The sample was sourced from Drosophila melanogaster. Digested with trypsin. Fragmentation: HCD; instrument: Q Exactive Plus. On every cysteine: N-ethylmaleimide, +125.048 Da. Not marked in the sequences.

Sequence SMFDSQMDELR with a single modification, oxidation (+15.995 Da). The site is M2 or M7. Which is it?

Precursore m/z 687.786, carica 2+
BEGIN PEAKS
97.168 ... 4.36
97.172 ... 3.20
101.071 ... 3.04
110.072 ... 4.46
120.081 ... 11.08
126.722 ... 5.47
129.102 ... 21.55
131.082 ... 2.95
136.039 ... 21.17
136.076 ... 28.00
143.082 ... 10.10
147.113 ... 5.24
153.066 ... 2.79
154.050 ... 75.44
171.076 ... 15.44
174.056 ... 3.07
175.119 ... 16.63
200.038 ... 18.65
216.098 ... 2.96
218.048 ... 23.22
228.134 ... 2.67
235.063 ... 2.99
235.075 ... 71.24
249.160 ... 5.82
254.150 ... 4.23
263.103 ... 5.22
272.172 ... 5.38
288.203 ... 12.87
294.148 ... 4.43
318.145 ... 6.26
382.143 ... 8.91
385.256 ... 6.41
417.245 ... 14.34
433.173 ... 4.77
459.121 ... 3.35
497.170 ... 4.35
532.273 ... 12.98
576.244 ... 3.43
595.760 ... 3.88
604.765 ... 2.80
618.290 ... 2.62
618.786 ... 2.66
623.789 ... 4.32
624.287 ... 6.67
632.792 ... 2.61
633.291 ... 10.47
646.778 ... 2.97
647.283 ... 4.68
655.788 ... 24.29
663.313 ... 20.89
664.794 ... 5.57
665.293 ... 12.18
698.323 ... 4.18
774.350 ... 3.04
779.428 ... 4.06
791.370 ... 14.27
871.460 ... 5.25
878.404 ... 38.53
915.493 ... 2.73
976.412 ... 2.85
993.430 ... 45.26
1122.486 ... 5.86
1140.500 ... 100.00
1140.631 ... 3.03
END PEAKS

A modification at M2 accounts for b2+ at 235.075, y8+ at 993.430 and y9+ at 1140.500, whereas one at M7 does not. The location is M2: SM[Oxidation]FDSQMDELR.

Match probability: 99%
Peak annotations: 1140.500 y9+, 235.075 b2+, 993.430 y8+, 878.404 y7+, 655.788 prec-CH4SO++, 663.313 y5+, 175.119 y1+, 171.076 b2-CH4SO+, 417.245 y3+, 791.370 y6+, 532.273 y4+, 288.203 y2+, 120.081 imm. F, 382.143 b3+, 318.145 b3-CH4SO+, 1122.486 y9-H2O+, 263.103 FD internal, 433.173 b4-CH4SO+, 497.170 b4+, 774.350 y6-NH3+, 101.071 imm. Q, 216.098 SQ internal, 976.412 y8-NH3+